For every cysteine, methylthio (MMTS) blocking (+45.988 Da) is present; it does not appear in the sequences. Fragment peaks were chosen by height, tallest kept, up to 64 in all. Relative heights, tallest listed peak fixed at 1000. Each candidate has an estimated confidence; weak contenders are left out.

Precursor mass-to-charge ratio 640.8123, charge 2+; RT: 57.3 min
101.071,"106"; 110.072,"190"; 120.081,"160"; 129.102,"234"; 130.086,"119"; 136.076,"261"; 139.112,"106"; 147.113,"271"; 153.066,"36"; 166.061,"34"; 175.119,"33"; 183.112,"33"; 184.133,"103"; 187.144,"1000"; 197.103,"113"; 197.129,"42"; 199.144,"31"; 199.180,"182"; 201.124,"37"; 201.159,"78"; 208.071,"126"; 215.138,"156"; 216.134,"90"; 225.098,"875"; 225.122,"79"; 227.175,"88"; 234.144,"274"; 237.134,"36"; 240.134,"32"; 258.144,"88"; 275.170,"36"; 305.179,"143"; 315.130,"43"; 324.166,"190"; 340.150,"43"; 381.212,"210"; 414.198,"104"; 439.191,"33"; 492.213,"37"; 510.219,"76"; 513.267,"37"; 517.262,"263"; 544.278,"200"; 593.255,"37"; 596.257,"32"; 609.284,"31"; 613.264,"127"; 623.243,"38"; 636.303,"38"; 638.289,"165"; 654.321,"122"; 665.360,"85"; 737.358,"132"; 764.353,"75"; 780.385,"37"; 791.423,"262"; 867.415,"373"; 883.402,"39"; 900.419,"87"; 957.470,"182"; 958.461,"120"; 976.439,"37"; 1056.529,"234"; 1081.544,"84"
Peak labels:
147.113,y1 +K
234.144,y2 +S
381.212,y3 +F
544.278,y4 +Y
957.470,y8
1056.529,y9 +V
225.098,b2 +SH
324.166,b3 +V
439.191,b4 +D
638.289,b6 +QA
737.358,b7 +V
900.419,b8 +Y
129.102,y1-H2O
130.086,y1-NH3
216.134,y2-H2O
197.103,a2
237.134,internal HV
315.130,internal DQA
414.198,internal VDQA
101.071,Imm-Q
110.072,Imm-H
120.081,Imm-F
136.076,Imm-Y
Top hit: SHVDQAVYFSK
How sure: very likely
PTMs: none | Share of listed intensity explained: 49% | Bonds covered: 8 of 10 | Residues whose order the peaks leave open: S1-H2, Q5-A6

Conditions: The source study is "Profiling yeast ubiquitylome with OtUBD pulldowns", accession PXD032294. The sample was prepared from Saccharomyces cerevisiae. Sample details: material: whole cell lysate, affinity pulldown eluate; medium: YPD; time: mid-exponential phase. The protease here was trypsin. Spectra from Q Exactive.